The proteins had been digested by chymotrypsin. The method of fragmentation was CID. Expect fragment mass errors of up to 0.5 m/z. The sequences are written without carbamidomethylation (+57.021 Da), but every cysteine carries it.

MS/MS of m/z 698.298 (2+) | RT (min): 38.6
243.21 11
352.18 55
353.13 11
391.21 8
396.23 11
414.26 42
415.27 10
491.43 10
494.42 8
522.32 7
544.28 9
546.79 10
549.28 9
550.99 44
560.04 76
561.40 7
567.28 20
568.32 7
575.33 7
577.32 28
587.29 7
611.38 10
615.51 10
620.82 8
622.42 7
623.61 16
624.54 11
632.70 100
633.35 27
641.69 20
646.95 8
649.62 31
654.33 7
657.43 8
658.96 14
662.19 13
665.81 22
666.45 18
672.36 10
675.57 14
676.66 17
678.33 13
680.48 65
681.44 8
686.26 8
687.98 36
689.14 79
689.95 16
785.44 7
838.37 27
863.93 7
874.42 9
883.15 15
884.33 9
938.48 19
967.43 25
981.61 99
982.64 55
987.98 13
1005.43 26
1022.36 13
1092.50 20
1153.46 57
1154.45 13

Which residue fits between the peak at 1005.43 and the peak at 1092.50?
Taking the difference yields 87.07, in agreement with serine (S), residue mass 87.03.

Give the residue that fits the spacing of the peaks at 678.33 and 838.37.
The interval measures 160.04 and matches cysteine (C) with carbamidomethylation, residue mass 160.03.

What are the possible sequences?
LEGEECRMSGDL [99%]

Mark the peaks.
b11++ or y11-H2O++ 632.70; precursor-H2O++ 689.14; y10 1153.46; y10++ 577.32; y7 838.37; b8 1005.43; y8 967.43; y11++ 641.69; b9 1092.50; y10 isotope 1154.45; y6 678.33; b2 243.21; b9++ 546.79; b7 874.42; y4 391.21; y5 522.32; b10++ 575.33

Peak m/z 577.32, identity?
The ion y10++ accounts for m/z 577.32: the last 10 residues (GEECRMSGDL), charge 2+.